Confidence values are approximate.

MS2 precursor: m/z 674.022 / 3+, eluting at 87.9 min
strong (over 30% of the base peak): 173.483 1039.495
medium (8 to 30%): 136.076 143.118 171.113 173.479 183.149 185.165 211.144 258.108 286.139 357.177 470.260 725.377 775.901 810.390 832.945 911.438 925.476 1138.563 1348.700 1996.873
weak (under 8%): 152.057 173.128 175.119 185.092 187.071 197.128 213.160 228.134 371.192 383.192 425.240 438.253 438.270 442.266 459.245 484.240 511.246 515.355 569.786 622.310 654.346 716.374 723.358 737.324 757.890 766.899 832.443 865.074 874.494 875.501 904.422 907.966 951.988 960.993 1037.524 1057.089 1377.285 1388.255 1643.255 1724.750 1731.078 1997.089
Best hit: VADALTTPIVQTSTYHFR
Match probability: 99%
Mods: none
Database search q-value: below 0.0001
Species: Chlamydomonas reinhardtii
Neutral mass: 2019.044 Da
Order taken from the database: P8-I9, H16-F17
Assigned peaks:
136.08	Imm-Y
143.12	a(2)
171.11	b(2)
175.12	y(1)
183.15	int. PI-CO
185.17	int. IV-CO
187.07	int. AD
211.14	int. PI
213.16	int. IV
228.13	int. VQ
258.11	int. ADA
286.14	b(3)
357.18	b(4)
371.19	int. ADAL
438.27	int. PIVQ
442.27	a(5)
459.25	y(3)
470.26	b(5)
511.25	y(8)-H2O^2
569.79	y(9)^2
622.31	y(4)
654.35	b(7)-H2O
716.37	y(12)-H2O^2
723.36	y(5)
725.38	y(12)^2
766.90	y(13)-H2O^2
775.90	y(13)^2
810.39	y(6)
832.44	y(14)^2
832.95	y(14)^2 iso1
911.44	y(7)
925.48	y(16)^2
951.99	y(17)-H2O^2
960.99	y(17)^2
1039.50	y(8)
1138.56	y(9)
1348.70	y(11)

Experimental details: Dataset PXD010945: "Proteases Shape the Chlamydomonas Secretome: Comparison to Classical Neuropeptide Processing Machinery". The material is from Chlamydomonas reinhardtii. Experimental condition: material: soluble secretome of mating gametes; extract: SDS-PAGE gel slice, tryptic digest. Digestion protease: trypsin. Fragmentation by HCD; spectra measured on Orbitrap Fusion.